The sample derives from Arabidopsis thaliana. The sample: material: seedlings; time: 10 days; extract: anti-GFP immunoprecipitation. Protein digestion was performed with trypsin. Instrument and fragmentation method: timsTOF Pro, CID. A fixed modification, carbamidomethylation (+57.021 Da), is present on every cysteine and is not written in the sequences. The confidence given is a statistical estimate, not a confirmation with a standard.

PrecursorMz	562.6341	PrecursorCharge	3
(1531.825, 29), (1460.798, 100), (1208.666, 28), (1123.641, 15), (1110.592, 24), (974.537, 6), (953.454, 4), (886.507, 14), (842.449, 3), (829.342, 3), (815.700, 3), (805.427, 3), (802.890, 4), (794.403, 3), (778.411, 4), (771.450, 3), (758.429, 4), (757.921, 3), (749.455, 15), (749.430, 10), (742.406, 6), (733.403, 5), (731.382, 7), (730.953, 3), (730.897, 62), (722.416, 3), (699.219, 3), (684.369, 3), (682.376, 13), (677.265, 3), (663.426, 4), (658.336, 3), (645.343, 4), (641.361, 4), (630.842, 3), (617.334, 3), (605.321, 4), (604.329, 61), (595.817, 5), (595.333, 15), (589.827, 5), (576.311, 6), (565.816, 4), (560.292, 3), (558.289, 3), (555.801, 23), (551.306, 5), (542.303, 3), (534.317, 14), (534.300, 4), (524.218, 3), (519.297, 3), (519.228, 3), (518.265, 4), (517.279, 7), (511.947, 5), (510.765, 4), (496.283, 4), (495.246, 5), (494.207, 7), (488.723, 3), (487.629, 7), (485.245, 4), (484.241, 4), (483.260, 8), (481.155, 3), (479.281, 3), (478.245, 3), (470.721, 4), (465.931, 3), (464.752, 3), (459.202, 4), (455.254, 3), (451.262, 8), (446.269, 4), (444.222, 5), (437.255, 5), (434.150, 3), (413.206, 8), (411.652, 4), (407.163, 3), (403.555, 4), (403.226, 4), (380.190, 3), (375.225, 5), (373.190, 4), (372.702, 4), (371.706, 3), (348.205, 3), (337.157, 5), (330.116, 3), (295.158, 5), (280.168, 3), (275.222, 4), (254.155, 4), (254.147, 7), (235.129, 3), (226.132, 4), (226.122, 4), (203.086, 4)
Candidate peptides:
- GPAPGVPHSHSKPYVR (99%)
Mods: none
Molecular formula: C76H116N24O20
Monoisotopic mass: 1684.8798 Da
Precursor error: +0.4 ppm
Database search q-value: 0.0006
Ions assigned:
226.122 → b3
254.155 → internal PGV
375.225 → y6^2+
380.190 → b5
437.255 → y3
517.279 → y4-NH3
519.297 → internal PAPGVP
534.300 → y4
555.801 → y9^2+
576.311 → b7
595.817 → y10-NH3^2+
604.329 → y10^2+
645.343 → y11-NH3^2+
682.376 → y12^2+
730.897 → y13^2+
749.430 → y6
886.507 → y7
1110.592 → y9
1460.798 → y13
1531.825 → y14